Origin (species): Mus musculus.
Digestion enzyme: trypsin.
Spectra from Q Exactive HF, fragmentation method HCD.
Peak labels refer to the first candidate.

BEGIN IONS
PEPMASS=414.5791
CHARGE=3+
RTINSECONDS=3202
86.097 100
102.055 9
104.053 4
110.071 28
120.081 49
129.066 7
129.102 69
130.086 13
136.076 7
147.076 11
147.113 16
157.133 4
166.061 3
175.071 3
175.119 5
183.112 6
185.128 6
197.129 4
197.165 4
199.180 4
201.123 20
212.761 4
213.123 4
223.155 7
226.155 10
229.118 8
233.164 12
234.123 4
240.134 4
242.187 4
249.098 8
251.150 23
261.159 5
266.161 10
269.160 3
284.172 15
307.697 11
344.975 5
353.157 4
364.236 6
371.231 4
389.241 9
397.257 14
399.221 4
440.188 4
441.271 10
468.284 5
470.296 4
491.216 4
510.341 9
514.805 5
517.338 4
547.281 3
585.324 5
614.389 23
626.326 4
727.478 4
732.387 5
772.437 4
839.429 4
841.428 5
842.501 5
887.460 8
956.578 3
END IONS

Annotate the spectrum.
y1 +K = 147.113, y2 +H = 284.172, y3 +L = 397.257, y4 +I = 510.341, y6 +DF = 772.437, y7 +D = 887.460, b2 +LK = 242.187, b4 +ID = 470.296, b5 +D = 585.324, b6 +F = 732.387, y1-18 = 129.102, y1-17 = 130.086, y2-18 = 266.161, ID-28 internal = 201.123, LH-28 internal = 223.155, ID internal = 229.118, FI-28 internal = 233.164, LH internal = 251.150, FI internal = 261.159, ILH internal = 364.236, IDDF internal = 491.216, imm L/I = 86.097, imm H = 110.071, imm F = 120.081

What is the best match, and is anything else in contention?
LKIDDFILHK
Confidence: 0.99

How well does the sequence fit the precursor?
Computed m/z 414.5799, giving -2.0 ppm error.

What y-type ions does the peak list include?
y1, y2, y3, y4, y6 and y7.